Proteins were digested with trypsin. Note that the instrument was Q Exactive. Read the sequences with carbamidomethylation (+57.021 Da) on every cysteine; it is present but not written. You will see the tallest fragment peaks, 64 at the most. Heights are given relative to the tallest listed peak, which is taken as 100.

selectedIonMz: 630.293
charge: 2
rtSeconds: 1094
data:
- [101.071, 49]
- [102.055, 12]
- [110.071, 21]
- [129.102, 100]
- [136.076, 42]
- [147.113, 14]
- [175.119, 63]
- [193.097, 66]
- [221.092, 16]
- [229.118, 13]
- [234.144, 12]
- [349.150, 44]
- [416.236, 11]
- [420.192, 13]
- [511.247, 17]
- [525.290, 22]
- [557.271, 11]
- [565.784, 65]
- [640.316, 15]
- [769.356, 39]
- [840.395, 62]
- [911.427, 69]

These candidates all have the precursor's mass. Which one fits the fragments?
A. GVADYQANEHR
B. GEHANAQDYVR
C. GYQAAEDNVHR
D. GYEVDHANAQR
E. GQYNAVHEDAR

Option C: GYQAAEDNVHR. Matched b and y ions stand at 1 for A, 1 for B, 9 for C, 2 for D and 3 for E.

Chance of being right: 0.99
Peak identities:
mz,ion
911.427,y8
193.097,a2
175.119,y1
840.395,y7
101.071,imm. Q
349.150,b3
136.076,imm. Y
769.356,y6
525.290,y4
110.071,imm. H
511.247,y9-18^2+
221.092,b2
640.316,y5
420.192,b4
102.055,imm. E